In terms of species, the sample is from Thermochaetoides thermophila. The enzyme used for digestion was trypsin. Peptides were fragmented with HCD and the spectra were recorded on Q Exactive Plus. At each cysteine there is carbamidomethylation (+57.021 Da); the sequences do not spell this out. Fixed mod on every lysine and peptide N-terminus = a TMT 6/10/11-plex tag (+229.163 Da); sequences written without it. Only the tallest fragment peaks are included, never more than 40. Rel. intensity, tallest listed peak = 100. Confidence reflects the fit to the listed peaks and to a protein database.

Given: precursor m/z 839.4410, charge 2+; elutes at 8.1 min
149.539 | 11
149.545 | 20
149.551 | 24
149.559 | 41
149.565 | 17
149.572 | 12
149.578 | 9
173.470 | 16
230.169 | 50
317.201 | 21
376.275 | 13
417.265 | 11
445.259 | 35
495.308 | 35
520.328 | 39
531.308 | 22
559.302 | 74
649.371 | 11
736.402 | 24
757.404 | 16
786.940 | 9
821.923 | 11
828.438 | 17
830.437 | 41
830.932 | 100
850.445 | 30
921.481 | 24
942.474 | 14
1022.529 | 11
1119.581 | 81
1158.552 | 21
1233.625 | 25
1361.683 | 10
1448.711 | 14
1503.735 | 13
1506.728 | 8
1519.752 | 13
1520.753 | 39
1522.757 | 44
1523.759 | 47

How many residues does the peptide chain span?
Residues: 12.

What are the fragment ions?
[(376.275, "y1 +K"), (520.328, "y3 +GS"), (649.371, "y4 +E"), (736.402, "y5 +S"), (850.445, "y6 +N"), (921.481, "y7 +A"), (1022.529, "y8 +T"), (1119.581, "y9 +P"), (1233.625, "y10 +N"), (1361.683, "y11 +Q"), (317.201, "b1 +S"), (445.259, "b2 +Q"), (559.302, "b3 +N"), (757.404, "b5 +PT"), (828.438, "b6 +A"), (942.474, "b7 +N"), (1158.552, "b9 +SE"), (417.265, "a2"), (531.308, "a3"), (830.437, "parent-18^2"), (830.932, "parent-17^2"), (230.169, "cleaved tag")]

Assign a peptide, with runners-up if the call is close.
SQNPTANSEGSK - 99%

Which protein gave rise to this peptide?
Putative GTP-binding protein (CTHT_0028020, G0S7G1, Chaetomium thermophilum), residues 217 to 228.

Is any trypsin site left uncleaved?
No missed cleavages.

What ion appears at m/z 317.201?
The peak at m/z 317.201 is assigned to b1, which represents the first residue (S), charge 1+.